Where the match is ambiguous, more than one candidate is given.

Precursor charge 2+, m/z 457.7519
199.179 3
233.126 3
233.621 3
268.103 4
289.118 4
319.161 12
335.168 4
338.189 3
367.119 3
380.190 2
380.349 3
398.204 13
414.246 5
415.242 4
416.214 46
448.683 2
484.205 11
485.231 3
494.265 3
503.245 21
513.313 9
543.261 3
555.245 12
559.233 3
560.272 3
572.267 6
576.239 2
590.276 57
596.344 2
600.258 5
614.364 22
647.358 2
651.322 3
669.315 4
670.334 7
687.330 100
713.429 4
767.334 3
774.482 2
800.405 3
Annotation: 414.246 (y4) | 513.313 (y5 +V) | 614.364 (y6 +T) | 713.429 (y7 +V) | 596.344 (y6-H2O)
Hits:
- NSVTVAPAR (confidence 0.90)
Modifications: none | Calculated monoisotopic mass: 913.4981 Da | Matched intensity: 10% | Source protein: Universal stress protein A family protein C25B2.10 (SPBC25B2.10, O74782) | Protein's organism: Schizosaccharomyces pombe | Neutral mass: 913.489 Da | Order taken from the database: N1-S2, A6-R9

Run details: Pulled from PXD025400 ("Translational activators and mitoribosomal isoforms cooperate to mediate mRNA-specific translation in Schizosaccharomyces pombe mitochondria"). The sample derives from Schizosaccharomyces pombe 927. Conditions of this sample: material: mitochondria; extract: anti-cMyc immunoprecipitate. Proteolysis: trypsin. The measurements were made on timsTOF Pro.